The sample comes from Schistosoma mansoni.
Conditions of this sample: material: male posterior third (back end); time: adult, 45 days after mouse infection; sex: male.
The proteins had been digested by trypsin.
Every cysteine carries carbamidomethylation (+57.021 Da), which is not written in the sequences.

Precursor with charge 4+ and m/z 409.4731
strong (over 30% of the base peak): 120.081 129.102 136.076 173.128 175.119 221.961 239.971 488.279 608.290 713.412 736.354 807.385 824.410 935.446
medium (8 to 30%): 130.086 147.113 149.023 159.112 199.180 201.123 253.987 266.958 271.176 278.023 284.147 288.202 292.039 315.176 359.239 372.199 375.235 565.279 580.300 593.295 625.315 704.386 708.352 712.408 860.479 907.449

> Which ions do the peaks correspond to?
y1 = 175.119, y2-NH3 = 271.176, y2 = 288.202, a3 = 315.176, y3 = 359.239, y4 = 488.279, b5 = 608.290, a6 = 708.352, b6 = 736.354, b7 = 807.385, a8 = 907.449, b8 = 935.446

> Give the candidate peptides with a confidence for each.
ARDQHQAQVIEALR
Probability correct: 99%
Could also be: none close

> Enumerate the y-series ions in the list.
y1, y2, y3 and y4.

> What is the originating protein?
60S ribosomal protein L10, putative (G4M0K4), residues 140 to 153; the same sequence is also encoded elsewhere (other genes: 1).

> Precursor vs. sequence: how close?
The deviation from the calculated m/z of 409.4735 is -1.0 ppm.

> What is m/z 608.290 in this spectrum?
The peak at m/z 608.290 comes from b5, that is, the first 5 residues (ARDQH), charge 1+.